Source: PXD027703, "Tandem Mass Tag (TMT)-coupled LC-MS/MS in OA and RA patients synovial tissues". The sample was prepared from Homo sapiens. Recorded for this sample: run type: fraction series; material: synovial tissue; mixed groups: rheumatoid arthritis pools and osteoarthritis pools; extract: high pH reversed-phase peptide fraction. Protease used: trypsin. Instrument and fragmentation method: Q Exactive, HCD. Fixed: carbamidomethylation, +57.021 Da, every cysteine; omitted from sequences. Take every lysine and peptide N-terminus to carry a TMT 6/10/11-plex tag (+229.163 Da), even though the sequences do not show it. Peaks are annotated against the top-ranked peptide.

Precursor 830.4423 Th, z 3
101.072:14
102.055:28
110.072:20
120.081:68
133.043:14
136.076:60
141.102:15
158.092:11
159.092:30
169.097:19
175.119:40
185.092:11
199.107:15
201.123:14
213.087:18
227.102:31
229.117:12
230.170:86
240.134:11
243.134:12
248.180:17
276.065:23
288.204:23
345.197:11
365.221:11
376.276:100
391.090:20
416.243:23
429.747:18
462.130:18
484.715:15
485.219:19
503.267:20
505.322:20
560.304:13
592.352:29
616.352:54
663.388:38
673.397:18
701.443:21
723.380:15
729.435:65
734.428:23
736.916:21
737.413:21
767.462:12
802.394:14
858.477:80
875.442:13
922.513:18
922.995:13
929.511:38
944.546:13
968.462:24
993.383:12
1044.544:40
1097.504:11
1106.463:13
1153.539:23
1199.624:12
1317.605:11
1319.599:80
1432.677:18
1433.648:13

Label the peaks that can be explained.
102.055: imm(E)
133.043: imm(C(cam))
230.170: tag ion
240.134: internal-PAA
376.276: y(1)
391.090: internal-DCD
416.243: y(6)++
462.130: internal-ADCD
503.267: b(3)
505.322: y(2)
592.352: y(3)
616.352: b(4)
663.388: y(4)
701.443: a(5)
729.435: b(5)
734.428: y(5)
858.477: b(6)
929.511: b(7)
1044.544: b(8)
1319.599: b(10)
1432.677: b(11)

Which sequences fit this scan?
{"EGSILEADCDILIPAASEK": 0.98}

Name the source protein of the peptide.
Glutamate dehydrogenase 1, mitochondrial (GLUD1, P00367), residues 368 to 386.